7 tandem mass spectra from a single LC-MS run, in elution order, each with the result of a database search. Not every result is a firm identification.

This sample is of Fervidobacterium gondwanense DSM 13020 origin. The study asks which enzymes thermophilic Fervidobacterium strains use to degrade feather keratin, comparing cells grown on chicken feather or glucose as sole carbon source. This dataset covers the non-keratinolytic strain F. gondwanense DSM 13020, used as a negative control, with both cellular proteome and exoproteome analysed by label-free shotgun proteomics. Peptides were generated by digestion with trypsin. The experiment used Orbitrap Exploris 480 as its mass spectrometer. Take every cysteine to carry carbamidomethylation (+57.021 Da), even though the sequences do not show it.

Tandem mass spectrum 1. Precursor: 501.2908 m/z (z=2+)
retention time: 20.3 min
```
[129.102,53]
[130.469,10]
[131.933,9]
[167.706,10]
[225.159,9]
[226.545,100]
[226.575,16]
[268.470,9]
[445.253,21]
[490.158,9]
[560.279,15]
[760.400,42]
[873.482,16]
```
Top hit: KISLN(deam)GAAAR
Chance of being right: 0.90
Annotated peaks: {"y5": 445.253, "y6": 560.279, "y8": 760.400, "y9": 873.482, "b2-NH3": 225.159}

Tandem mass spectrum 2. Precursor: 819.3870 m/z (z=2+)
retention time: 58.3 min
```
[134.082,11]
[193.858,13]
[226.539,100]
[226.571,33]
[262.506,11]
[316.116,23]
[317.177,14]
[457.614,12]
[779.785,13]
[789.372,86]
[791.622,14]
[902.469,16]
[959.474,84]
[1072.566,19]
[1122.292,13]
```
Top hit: SYDEALGLPTEESAR
Chance of being right: 0.90
Annotated peaks: {"y7": 789.372, "y8": 902.469, "y9": 959.474, "y10": 1072.566, "int. DEA": 316.116}

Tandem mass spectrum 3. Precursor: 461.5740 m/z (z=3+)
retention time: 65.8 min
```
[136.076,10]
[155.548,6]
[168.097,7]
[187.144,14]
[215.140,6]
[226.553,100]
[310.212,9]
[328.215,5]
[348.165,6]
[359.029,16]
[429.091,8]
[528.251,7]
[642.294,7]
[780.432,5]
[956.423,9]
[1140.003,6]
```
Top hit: ITLVANENYW(kyn)R
Chance of being right: 0.40
Annotated peaks: {"y3": 528.251, "y4": 642.294, "y7": 956.423, "b2": 215.140, "y2-NH3": 348.165, "b3-H2O": 310.212, "a2": 187.144, "Y immonium": 136.076}

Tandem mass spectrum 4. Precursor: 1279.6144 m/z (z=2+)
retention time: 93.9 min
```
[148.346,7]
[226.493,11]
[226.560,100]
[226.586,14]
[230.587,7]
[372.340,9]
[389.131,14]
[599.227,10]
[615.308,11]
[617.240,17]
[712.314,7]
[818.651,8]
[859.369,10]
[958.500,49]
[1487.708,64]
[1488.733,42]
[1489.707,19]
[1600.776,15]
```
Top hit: LESGDEVEVIPSETDPFVGYTFK
Chance of being right: 0.60
Annotated peaks: {"y5": 615.308, "y8": 958.500, "y13": 1487.708, "y14": 1600.776, "b8": 859.369, "b7-H2O": 712.314, "int. ESGD": 389.131}

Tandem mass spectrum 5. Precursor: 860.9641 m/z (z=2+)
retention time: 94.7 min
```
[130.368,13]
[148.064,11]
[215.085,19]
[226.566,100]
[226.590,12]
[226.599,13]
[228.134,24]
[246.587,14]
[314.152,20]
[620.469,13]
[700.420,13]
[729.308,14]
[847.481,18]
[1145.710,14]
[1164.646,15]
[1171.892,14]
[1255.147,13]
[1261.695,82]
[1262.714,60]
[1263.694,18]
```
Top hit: MTVQPFGLFGNAALVR
Chance of being right: 0.90
Annotated peaks: {"y7": 700.420, "y8": 847.481, "y11": 1164.646, "y12": 1261.695, "b2-H2O": 215.085, "b3-H2O": 314.152}

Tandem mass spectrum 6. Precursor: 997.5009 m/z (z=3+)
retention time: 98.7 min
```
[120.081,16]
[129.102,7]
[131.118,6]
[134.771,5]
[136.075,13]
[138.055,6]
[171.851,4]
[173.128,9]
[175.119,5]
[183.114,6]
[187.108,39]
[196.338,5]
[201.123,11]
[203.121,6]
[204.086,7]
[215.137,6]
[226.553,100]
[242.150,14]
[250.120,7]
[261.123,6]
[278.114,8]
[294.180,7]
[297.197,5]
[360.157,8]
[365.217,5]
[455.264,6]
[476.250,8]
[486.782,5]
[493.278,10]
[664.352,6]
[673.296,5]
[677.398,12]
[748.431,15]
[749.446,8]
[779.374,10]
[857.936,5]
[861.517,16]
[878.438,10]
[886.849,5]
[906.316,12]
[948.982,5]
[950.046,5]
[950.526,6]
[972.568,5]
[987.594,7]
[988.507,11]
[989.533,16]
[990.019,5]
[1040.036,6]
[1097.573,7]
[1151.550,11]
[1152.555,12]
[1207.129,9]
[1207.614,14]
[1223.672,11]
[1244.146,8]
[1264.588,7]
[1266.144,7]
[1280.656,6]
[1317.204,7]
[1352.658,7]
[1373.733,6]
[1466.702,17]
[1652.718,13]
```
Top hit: VTLFDGSYHEVDSSDISFQIAAIQAFK via the M+2 peak
Chance of being right: 0.90
Annotated peaks: {"y2": 294.180, "y3": 365.217, "y3^2": 183.114, "y4": 493.278, "y6": 677.398, "y7": 748.431, "y8": 861.517, "y11": 1223.672, "y23^2": 1264.588, "b2": 201.123, "b15": 1652.718, "y1-H2O": 129.102, "y4-NH3": 476.250, "y9-NH3": 972.568, "y9-NH3^2": 486.782, "b12-H2O^2": 673.296, "a2": 173.128, "F immonium": 120.081, "Y immonium": 136.075}

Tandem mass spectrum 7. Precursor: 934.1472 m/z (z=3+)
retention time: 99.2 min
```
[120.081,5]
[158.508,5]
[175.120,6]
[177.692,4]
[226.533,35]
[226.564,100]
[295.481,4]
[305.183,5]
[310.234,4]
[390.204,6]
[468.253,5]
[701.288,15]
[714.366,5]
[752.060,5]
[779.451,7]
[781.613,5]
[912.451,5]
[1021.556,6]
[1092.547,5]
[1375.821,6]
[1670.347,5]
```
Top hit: HN(deam)GEYVPLNGNQTGALLIEYLLSQR
Chance of being right: 0.30
Annotated peaks: {"y1": 175.120, "y3": 390.204, "y6": 779.451, "y8": 1021.556, "y12": 1375.821, "b6": 701.288}